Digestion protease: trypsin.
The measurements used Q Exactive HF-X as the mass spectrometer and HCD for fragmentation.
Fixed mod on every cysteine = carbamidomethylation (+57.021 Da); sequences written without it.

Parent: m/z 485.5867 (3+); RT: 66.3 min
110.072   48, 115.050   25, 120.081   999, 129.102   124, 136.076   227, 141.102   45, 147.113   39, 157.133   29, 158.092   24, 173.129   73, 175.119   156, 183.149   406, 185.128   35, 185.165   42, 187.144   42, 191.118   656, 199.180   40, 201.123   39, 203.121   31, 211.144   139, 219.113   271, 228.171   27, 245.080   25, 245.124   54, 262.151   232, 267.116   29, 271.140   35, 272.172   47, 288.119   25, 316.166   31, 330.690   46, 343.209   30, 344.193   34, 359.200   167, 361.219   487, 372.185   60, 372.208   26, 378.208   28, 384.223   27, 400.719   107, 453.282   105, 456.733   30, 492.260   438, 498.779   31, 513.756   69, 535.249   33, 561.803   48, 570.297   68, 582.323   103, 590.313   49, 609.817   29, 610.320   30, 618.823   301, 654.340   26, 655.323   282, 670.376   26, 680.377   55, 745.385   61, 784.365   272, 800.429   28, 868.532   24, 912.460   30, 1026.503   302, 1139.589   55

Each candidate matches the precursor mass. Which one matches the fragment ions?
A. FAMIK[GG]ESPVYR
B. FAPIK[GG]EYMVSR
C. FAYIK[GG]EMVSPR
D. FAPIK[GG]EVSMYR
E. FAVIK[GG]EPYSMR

Answer: B

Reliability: 0.99
Annotated peaks:
ion	m/z
F immonium	120.081
a2	191.118
y3	361.219
y4	492.260
PI-CO internal	183.149
y7	1026.503
y9 2+	618.823
y5	655.323
y6	784.365
b2	219.113
y2	262.151
Y immonium	136.076
y1	175.119
PI internal	211.144
b6 2+	400.719
PIK[GG] internal	453.282
PIK[GG]E internal	582.323
y7 2+	513.756
y8 2+	570.297
PIK[GG]EY internal	745.385
K[GG]E internal	372.185
y8	1139.589
y2-NH3	245.124
y3-NH3	344.193
K[GG]EY internal	535.249
b3	316.166
y3-H2O	343.209
y9-H2O 2+ isotope	610.320
y9-H2O 2+	609.817
b6	800.429
y10 2+	654.340
y1-NH3	158.092